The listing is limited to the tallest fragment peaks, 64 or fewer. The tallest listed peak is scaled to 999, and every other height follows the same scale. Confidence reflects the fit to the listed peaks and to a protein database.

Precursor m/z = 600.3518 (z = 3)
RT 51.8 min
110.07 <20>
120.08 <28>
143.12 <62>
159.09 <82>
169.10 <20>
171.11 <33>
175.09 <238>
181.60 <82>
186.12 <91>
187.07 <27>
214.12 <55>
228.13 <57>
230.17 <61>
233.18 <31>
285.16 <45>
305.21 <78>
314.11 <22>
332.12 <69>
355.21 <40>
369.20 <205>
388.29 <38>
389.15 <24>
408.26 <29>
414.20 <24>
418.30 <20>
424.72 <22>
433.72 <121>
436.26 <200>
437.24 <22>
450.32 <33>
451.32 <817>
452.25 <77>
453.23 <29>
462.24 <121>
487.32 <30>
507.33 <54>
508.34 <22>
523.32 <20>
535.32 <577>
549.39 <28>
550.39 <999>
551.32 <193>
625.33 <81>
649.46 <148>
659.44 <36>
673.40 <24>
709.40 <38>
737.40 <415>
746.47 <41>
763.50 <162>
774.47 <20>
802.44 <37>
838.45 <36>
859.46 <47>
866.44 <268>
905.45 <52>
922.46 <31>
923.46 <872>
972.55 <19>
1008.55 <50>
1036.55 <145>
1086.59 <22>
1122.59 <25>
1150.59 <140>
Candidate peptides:
* (tmtpro)-M(ox)PLTC(cam)LNVVK(tmtpro) - 40%
* (tmtpro)-M(ox)PLTC(cam)LVNVK(tmtpro) - 35%
These differ by one swap of neighbours.
Peaks accounted for under the best match:
186.12 → int NV-CO
214.12 → int NV
228.13 → int LN
305.21 → intact tag
451.32 → y1
452.25 → b1
550.39 → y2
649.46 → y3
746.47 → y4-NH3
763.50 → y4
859.46 → b5-CH4SO
905.45 → b5-H2O
923.46 → b5
972.55 → b6-CH4SO
1008.55 → a6
1036.55 → b6
1086.59 → b7-CH4SO
1122.59 → a7
1150.59 → b7

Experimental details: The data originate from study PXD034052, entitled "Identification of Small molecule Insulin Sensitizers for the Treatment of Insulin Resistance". The sample analysed here came from Mus musculus. Sample conditions: multiplex: pooled TMTpro-16plex channels of mixed experimental conditions. Digest: trypsin. The instrument in this experiment was Orbitrap Eclipse; ions were fragmented by HCD.